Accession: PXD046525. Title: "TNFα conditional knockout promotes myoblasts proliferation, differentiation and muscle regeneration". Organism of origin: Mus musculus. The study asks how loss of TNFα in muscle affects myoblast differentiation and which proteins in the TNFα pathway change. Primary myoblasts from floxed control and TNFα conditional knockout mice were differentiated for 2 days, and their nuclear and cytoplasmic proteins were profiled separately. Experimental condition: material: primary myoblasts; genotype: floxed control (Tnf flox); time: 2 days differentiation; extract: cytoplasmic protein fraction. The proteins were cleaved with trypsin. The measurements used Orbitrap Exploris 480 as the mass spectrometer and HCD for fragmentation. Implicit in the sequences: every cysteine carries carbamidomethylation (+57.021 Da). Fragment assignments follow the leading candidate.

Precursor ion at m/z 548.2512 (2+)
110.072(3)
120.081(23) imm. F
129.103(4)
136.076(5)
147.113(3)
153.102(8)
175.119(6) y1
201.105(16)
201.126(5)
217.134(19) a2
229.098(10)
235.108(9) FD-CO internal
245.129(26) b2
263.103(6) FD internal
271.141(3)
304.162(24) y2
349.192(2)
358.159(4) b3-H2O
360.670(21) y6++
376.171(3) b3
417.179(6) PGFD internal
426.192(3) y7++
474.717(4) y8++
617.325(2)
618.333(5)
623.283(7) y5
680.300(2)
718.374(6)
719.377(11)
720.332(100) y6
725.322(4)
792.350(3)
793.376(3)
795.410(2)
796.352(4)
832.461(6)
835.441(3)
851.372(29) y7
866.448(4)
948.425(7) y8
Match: FPMPGFDER - very high, 99%
Molecular formula: C50H70N12O14S | Precursor error: +2.1 ppm | Intensity explained: 72% | Protein's organism: Mus musculus | Specificity: one end was not made by the enzyme